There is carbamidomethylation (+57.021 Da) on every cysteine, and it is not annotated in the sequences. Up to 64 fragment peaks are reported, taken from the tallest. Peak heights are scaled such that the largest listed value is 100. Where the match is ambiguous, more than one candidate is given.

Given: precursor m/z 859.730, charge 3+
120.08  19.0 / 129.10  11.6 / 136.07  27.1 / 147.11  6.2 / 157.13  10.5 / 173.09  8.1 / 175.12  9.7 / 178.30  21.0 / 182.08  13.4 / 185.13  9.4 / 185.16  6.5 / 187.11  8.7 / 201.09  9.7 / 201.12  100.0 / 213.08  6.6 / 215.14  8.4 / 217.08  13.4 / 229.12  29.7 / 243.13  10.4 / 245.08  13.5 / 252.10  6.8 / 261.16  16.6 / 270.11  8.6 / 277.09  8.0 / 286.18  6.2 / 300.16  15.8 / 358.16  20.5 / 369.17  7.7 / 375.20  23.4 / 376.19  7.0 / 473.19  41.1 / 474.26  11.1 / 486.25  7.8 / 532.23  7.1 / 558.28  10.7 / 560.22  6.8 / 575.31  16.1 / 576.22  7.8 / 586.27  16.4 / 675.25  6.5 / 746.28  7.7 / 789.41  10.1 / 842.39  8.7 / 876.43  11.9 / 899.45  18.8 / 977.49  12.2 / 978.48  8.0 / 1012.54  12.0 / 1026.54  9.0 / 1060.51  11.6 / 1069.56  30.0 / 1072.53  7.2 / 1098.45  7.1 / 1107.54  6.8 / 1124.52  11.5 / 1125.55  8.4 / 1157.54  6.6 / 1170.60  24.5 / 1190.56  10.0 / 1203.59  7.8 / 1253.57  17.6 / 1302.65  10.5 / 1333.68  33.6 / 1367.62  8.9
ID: DIEDIFDSYIIEM[+15.9949]TSDVTVNNK
Estimated confidence: tentative
Close rivals: DIEDLFDSYIIEM[+15.9949]TSDVTVNNK, tentative
Measured neutral mass: 2576.168 Da
Ions assigned (top candidate): 120.08 imm. F, 129.10 y1-H2O, 136.07 imm. Y, 147.11 y1, 201.12 a2, 215.14 internal IE-CO, 217.08 internal ED-CO, 229.12 b2, 243.13 internal IE, 245.08 internal ED, 261.16 y2, 277.09 internal EM[+15.9949], 358.16 b3, 375.20 y3, 376.19 internal DIF, 473.19 b4, 474.26 y4, 558.28 y5-NH3, 575.31 y5, 586.27 b5, 789.41 y7, 876.43 y8, 977.49 y9, 1098.45 b9, 1124.52 y10, 1253.57 y11, 1302.65 y12-CH4SO

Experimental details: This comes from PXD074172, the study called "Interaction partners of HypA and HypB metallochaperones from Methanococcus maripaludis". Source organism: Methanococcus maripaludis. The sample was digested using trypsin. Which instrument? Orbitrap Fusion Lumos.